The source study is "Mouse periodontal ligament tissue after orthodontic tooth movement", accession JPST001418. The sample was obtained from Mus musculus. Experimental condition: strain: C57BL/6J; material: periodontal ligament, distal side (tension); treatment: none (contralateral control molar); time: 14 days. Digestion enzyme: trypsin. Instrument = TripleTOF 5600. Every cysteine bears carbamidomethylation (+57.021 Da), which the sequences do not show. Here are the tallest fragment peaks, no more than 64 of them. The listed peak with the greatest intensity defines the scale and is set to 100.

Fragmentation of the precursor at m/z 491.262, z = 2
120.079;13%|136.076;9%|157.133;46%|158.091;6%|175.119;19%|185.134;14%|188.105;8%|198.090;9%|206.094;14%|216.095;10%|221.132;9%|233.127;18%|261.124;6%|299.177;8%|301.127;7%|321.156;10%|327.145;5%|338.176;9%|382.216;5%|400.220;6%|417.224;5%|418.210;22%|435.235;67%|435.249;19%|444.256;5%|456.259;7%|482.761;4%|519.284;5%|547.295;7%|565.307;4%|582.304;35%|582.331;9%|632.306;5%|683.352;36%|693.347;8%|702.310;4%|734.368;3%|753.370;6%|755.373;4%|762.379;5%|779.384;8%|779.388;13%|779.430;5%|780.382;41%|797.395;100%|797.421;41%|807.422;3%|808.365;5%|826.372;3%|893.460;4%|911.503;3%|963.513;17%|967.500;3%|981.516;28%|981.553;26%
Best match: AINTFPYR, probability 0.99
Molecular formula: C46H68N12O12
Bond coverage: 5 of 7
From protein: Collagen alpha-1(XII) chain (Col12a1, Q60847)
Position in protein: 506-513
Species: Mus musculus
Labelled peaks:
175.119: y1
435.235: y3
582.304: y4
683.352: y5
797.395: y6
400.220: b4
158.091: y1-NH3
321.156: y2-NH3
417.224: y3-H2O
418.210: y3-NH3
779.384: y6-H2O
893.460: y7-NH3
157.133: a2
981.516: precursor
233.127: int PY-CO
261.124: int PY
120.079: immonium F
136.076: immonium Y